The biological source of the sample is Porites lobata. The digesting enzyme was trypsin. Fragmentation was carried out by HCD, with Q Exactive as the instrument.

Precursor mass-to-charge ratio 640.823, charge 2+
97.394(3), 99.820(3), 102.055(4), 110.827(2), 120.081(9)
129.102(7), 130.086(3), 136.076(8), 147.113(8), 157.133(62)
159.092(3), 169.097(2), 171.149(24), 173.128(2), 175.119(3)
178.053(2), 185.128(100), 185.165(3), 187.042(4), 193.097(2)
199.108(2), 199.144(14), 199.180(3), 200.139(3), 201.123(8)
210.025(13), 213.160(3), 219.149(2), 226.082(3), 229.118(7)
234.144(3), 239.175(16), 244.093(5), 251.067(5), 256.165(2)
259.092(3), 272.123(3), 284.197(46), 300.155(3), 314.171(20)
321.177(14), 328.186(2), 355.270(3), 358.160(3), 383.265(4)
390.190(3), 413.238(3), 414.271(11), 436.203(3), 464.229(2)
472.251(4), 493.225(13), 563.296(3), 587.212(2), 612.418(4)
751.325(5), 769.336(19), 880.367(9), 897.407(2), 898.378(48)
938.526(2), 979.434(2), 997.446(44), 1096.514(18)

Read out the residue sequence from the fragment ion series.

The 2+ precursor at m/z 640.823 corresponds to a neutral mass of 1279.631 Da.

The y series goes from the C-terminus, and its starting value is water plus a proton (19.018):
y1 147.113: +128.095 = K
y2 234.144: +87.031 = S
y3 321.177: +87.033 = S
y4 436.203: +115.026 = D
y5 493.225: +57.022 = G
y7 769.336: +276.111 = a gap (could be E + F, in either order)
y8 898.378: +129.042 = E
y9 997.446: +99.068 = V
y10 1096.514: +99.068 = V
Mass difference, last y ion to MH+: 184.12 = a gap (could be A + L/I, in either order)

Series: b; read from: N-terminus; start: a proton (1.007):
b2 185.128: +184.121 = a gap (could be A + L/I, in either order)
b3 284.197: +99.069 = V
b4 383.265: +99.068 = V

What the steps support is <184.121>VVE<276.111>GDSSK; they leave the rest open.

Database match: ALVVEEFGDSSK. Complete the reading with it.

AL weighs 184.121, for the gap of 184.121.
EF weighs 276.111, for the gap of 276.111.
The peptide's calculated mass is 1279.630 Da.

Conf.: 99%
Annotated peaks: 102.055 imm(E) | 120.081 imm(F) | 129.102 y1-H2O | 130.086 y1-NH3 | 147.113 y1 | 157.133 a2 | 171.149 internal VV-CO | 185.128 b2 | 185.165 internal LV-CO | 199.144 internal VV | 201.123 internal VE-CO | 213.160 internal LV | 229.118 internal VE | 234.144 y2 | 259.092 internal EE | 284.197 b3 | 321.177 y3 | 328.186 internal VVE | 355.270 a4 | 358.160 internal VEE | 383.265 b4 | 436.203 y4 | 493.225 y5 | 751.325 y7-H2O | 769.336 y7 | 880.367 y8-H2O | 898.378 y8 | 979.434 y9-H2O | 997.446 y9 | 1096.514 y10